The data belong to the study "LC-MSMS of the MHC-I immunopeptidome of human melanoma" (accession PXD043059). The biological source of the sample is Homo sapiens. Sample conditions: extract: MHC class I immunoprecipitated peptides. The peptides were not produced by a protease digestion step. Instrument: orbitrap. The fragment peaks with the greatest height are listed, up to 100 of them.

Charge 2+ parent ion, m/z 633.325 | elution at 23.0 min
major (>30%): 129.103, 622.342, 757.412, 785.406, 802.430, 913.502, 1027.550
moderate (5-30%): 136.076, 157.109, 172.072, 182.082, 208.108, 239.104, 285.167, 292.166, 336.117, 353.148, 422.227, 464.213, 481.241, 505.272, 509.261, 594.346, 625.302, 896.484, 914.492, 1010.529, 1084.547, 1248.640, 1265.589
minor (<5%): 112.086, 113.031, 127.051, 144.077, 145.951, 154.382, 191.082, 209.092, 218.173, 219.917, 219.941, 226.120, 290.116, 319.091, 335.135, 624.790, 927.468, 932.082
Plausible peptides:
- RQHSIYKNGY [near certain, 99%]
PTMs: none
Elemental formula: C56H84N18O16
Calculated monoisotopic mass: 1264.6313 Da
Share of listed intensity explained: 69%
Bond coverage: 8 of 9
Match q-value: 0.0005
Protein match: E3 ubiquitin-protein ligase NEDD4-like (NEDD4L, Q96PU5)
Order not fixed by the main ion series: R1-Q2
Assignments: 112.086 imm R-NH3, 136.076 imm Y, 144.077 NG-CO internal, 172.072 NG internal, 182.082 y1, 239.104 y2, 285.167 b2, 292.166 YK internal, 335.135 y3-H2O, 336.117 y3-NH3, 353.148 y3, 422.227 b3, 464.213 y4-NH3, 481.241 y4, 505.272 b8-H2O++, 509.261 b4, 594.346 a5, 622.342 b5, 757.412 a6, 785.406 b6, 896.484 b7-NH3, 913.502 b7, 1010.529 b8-NH3, 1027.550 b8